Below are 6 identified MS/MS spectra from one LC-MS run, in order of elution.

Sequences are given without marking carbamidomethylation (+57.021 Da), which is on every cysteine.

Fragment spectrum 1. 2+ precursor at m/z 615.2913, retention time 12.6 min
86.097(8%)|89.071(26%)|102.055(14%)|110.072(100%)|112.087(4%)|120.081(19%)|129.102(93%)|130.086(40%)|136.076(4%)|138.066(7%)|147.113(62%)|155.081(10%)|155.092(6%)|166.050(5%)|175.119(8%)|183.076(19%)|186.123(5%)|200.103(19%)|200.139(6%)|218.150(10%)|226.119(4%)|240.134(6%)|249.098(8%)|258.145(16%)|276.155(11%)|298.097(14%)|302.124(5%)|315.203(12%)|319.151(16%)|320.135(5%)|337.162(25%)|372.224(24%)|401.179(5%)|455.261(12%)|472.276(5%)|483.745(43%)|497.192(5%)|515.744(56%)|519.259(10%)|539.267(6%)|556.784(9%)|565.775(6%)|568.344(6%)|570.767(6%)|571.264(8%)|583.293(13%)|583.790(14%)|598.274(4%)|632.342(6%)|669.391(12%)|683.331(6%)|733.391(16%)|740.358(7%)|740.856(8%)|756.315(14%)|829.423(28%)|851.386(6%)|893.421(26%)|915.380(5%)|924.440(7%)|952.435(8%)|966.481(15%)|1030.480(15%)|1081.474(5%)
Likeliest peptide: AQHCTIM[Oxidation]GPAK [0.99]
What each peak is: {"86.097": "L/I immonium", "110.072": "H immonium", "129.102": "y1-H2O", "130.086": "y1-NH3", "147.113": "y1", "155.081": "GP internal", "183.076": "b2-NH3", "200.103": "b2", "200.139": "y2-H2O", "218.150": "y2", "226.119": "GPA internal", "298.097": "HC internal", "315.203": "y3", "319.151": "b3-H2O", "320.135": "b3-NH3", "337.162": "b3", "372.224": "y4", "455.261": "y5-CH4SO", "483.745": "y9-CH4SO^2", "497.192": "b4", "515.744": "y9^2", "519.259": "y5", "568.344": "y6-CH4SO", "570.767": "y10-H2O^2", "571.264": "y10-NH3^2", "583.293": "prec-CH4SO^2", "583.790": "prec-CH4SO^2 isotope", "632.342": "y6", "669.391": "y7-CH4SO", "733.391": "y7", "829.423": "y8-CH4SO", "851.386": "b8-CH4SO", "893.421": "y8", "915.380": "b8", "966.481": "y9-CH4SO", "1030.480": "y9"}

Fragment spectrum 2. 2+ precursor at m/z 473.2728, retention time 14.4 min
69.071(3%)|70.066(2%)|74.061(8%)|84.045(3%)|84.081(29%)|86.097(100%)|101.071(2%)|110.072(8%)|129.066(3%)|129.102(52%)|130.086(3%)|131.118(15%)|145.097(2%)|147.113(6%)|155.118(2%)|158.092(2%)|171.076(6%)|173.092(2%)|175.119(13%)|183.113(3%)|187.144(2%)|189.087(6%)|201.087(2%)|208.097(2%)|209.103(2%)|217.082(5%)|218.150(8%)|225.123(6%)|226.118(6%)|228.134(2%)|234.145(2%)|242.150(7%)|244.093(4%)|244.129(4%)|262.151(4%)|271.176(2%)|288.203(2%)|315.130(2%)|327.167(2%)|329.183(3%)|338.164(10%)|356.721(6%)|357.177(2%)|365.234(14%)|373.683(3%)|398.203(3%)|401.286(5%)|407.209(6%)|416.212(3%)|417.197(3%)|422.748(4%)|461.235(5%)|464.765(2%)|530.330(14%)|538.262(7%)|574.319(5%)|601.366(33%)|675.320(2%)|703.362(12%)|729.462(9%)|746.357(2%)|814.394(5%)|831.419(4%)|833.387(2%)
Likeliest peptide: TDKAEILR [0.99]
What each peak is: {"74.061": "a1", "84.045": "E-H2O immonium", "84.081": "K-NH3 immonium", "86.097": "L/I immonium", "158.092": "y1-NH3", "173.092": "AE-CO internal", "175.119": "y1", "189.087": "a2", "201.087": "AE internal", "217.082": "b2", "244.129": "DK internal", "271.176": "y2-NH3", "288.203": "y2", "327.167": "b3-H2O", "329.183": "KAE internal", "356.721": "y6-NH3^2", "365.234": "y6^2", "398.203": "b4-H2O", "401.286": "y3", "416.212": "b4", "422.748": "y7^2", "530.330": "y4", "601.366": "y5", "729.462": "y6"}

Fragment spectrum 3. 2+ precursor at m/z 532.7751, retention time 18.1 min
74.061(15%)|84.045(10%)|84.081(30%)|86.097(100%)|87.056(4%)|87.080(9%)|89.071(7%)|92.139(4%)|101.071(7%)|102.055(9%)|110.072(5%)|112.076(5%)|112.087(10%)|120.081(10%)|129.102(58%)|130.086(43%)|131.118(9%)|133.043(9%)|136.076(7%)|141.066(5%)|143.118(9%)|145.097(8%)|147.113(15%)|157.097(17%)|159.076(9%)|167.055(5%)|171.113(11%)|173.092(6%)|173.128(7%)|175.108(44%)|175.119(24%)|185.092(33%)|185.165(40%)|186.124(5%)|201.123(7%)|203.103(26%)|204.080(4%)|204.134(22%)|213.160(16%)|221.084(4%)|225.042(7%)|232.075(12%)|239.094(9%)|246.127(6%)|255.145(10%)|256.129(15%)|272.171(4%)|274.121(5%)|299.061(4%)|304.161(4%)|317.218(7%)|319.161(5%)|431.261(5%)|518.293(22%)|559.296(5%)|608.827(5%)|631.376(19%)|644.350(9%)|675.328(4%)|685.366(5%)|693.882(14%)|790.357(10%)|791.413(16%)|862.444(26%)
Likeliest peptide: TTACISNLGK [0.99]
What each peak is: {"74.061": "a1", "84.081": "K-NH3 immonium", "86.097": "L/I immonium", "87.056": "N immonium", "129.102": "y1-H2O", "130.086": "y1-NH3", "133.043": "C(cam) immonium", "143.118": "LG-CO internal", "145.097": "TA-CO internal", "147.113": "y1", "171.113": "LG internal", "173.092": "TA internal", "173.128": "IS-CO internal", "175.108": "a2", "185.092": "b2-H2O", "186.124": "y2-H2O", "201.123": "IS internal", "203.103": "b2", "204.080": "AC-CO internal", "204.134": "y2", "232.075": "AC internal", "246.127": "CI-CO internal", "256.129": "b3-H2O", "274.121": "CI internal", "317.218": "y3", "431.261": "y4", "518.293": "y5", "631.376": "y6", "791.413": "y7", "862.444": "y8"}

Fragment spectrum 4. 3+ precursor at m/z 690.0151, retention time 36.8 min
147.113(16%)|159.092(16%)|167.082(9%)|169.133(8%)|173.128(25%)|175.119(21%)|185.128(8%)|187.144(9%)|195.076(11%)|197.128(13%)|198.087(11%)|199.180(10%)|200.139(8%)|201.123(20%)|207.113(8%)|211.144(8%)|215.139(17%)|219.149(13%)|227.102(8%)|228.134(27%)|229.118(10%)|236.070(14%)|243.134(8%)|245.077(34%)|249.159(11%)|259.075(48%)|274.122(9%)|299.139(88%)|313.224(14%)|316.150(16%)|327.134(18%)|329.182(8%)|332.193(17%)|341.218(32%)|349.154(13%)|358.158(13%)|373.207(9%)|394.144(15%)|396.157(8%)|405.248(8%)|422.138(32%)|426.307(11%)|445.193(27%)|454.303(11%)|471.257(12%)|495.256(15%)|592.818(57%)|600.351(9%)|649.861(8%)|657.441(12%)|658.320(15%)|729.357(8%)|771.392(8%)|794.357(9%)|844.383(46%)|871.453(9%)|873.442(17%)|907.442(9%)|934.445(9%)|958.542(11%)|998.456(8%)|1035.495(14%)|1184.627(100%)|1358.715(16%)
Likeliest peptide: YYSIDEIPEGEDKQLLR [0.90]
What each peak is: {"175.119": "y1", "299.139": "a2", "316.150": "SID internal", "327.134": "b2", "396.157": "b3-H2O", "445.193": "SIDE internal", "471.257": "y8-NH3^2", "592.818": "y10^2", "657.441": "y5", "771.392": "y13^2", "871.453": "y15^2", "1184.627": "y10"}

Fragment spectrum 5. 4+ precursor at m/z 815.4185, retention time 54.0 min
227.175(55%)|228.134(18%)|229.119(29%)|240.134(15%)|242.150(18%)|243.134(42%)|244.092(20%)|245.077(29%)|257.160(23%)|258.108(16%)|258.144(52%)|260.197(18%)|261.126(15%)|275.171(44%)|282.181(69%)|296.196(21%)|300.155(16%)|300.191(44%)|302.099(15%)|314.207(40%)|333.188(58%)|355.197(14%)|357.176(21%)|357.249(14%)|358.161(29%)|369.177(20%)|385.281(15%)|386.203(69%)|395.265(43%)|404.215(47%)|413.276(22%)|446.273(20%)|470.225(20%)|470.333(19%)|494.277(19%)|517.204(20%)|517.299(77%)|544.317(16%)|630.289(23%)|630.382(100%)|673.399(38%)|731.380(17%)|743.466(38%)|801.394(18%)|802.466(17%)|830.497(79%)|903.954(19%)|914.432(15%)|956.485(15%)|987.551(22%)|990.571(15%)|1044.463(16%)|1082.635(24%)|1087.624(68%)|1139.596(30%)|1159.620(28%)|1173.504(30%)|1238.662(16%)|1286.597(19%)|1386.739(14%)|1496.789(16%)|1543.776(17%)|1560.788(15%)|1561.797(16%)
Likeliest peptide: VLSILEDEGLSYEHIPSGIDNM[Oxidation]SIIIEQK [0.90]
What each peak is: {"257.160": "y2-H2O", "258.144": "y2-NH3", "275.171": "y2", "282.181": "b3-H2O", "296.196": "LSI-H2O internal", "300.155": "EGL internal", "300.191": "b3", "302.099": "DEG internal", "314.207": "LSI internal", "355.197": "IPSG internal", "358.161": "LED internal", "385.281": "a4", "386.203": "y3-H2O", "395.265": "b4-H2O", "404.215": "y3", "413.276": "b4", "470.225": "PSGID internal", "517.204": "SYEH internal", "517.299": "y4", "630.382": "y5", "743.466": "y6", "830.497": "y7", "956.485": "b9", "1496.789": "y14-CH4SO", "1543.776": "y14-NH3", "1560.788": "y14", "1561.797": "y14 isotope"}

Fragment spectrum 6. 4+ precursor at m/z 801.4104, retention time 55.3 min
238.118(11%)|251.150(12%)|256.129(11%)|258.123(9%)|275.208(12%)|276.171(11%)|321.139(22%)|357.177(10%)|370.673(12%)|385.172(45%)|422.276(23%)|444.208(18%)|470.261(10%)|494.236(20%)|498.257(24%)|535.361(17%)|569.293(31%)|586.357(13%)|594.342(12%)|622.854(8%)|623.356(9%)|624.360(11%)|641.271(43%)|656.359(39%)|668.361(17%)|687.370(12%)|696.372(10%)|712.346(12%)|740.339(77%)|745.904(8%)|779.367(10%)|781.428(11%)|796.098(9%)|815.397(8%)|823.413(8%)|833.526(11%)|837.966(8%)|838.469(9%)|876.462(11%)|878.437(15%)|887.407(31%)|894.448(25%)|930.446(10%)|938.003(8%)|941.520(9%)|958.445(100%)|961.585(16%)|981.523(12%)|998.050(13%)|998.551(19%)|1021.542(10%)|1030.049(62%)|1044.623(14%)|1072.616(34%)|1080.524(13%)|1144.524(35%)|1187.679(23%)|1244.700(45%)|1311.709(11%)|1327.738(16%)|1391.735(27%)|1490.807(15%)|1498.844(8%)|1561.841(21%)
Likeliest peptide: HLGADM[Oxidation]VFAWPSAEIAVM[Oxidation]GPEGAANIIFKK [0.99]
What each peak is: {"238.118": "PSA-H2O internal", "251.150": "b2", "256.129": "PSA internal", "258.123": "AW internal", "275.208": "y2", "276.171": "FK internal", "321.139": "b6^2", "357.177": "LGAD internal", "370.673": "b7^2", "385.172": "PSAE internal", "422.276": "y3", "444.208": "b8^2", "494.236": "b5", "498.257": "PSAEI internal", "535.361": "y4", "569.293": "PSAEIA internal", "594.342": "y11^2", "622.854": "y12^2", "623.356": "y12^2 isotope", "641.271": "b6", "687.370": "y13-H2O^2", "696.372": "y13^2", "712.346": "a7", "740.339": "b7", "745.904": "y14^2", "781.428": "y15^2", "823.413": "b8-CH4SO", "833.526": "y7", "837.966": "y16^2", "838.469": "y16^2 isotope", "887.407": "b8", "894.448": "b9-CH4SO", "930.446": "a9", "938.003": "y18^2", "958.445": "b9", "961.585": "y9", "981.523": "y19^2", "998.050": "y20-CH4SO^2", "998.551": "y20-CH4SO^2 isotope", "1021.542": "y20-NH3^2", "1030.049": "y20^2", "1072.616": "y10-H2O", "1080.524": "b10-CH4SO", "1144.524": "b10", "1187.679": "y11", "1244.700": "y12", "1327.738": "y13-CH4SO", "1391.735": "y13", "1490.807": "y14", "1561.841": "y15"}

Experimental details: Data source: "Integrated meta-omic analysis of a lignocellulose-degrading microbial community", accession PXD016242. Recorded for this sample: organism: SEM1b microbial consortium (Ruminiclostridium thermocellum, Coprothermobacter proteolyticus, Methanothermobacter thermautotrophicus and others); material: cells from culture; medium: spruce cellulose medium; time: 23 h. Peptides were produced with trypsin as the protease. MS instrument: Q Exactive | fragmentation: HCD.